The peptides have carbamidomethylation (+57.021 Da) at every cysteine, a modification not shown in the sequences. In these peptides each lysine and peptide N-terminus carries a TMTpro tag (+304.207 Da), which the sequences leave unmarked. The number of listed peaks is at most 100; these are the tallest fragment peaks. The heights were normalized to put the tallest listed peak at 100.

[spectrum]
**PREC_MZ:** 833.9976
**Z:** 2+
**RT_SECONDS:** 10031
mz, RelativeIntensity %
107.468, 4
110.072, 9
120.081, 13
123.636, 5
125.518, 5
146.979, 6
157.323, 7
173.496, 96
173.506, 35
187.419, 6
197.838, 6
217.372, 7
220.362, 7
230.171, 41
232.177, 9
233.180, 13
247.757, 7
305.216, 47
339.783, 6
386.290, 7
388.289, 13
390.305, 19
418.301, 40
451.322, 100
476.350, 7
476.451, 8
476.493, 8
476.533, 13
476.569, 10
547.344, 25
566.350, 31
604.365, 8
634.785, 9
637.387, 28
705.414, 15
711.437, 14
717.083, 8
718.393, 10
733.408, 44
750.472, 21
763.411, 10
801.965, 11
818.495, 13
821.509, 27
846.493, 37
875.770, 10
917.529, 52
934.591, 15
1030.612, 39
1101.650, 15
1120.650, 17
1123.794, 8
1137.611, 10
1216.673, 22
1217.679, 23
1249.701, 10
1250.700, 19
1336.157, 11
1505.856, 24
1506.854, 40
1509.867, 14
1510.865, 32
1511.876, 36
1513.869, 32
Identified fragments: [(451.322, "y1 +K"), (566.350, "y2 +D"), (637.387, "y3 +A"), (750.472, "y4 +L"), (821.509, "y5 +A"), (934.591, "y6 +L"), (1120.650, "y8 +GE"), (1249.701, "y9 +E"), (418.301, "b1 +L"), (547.344, "b2 +E"), (604.365, "b3 +G"), (733.408, "b4 +E"), (846.493, "b5 +L"), (917.529, "b6 +A"), (1030.612, "b7 +L"), (1101.650, "b8 +A"), (1216.673, "b9 +D"), (390.305, "a1"), (705.414, "a4"), (818.495, "a5"), (305.216, "tag ion"), (1217.679, "b9+i")]
Call: LEGELALADK
Confidence: 0.99
Elemental formula: C62[13C]14H129N13[15N]4O23
Share of listed intensity explained: 50%
Bond coverage: 9 of 9
Protein match: AHNAK nucleoprotein 2 (Ahnak2, A0A7N9VR94)
Precursor neutral mass: 1665.981 Da
Residues whose order the peaks leave open: none

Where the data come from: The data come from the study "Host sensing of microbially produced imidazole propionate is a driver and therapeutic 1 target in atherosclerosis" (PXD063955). The analysed material came from Mus musculus. Cleaved with trypsin. The spectra come from Orbitrap Fusion, and fragmentation was by HCD.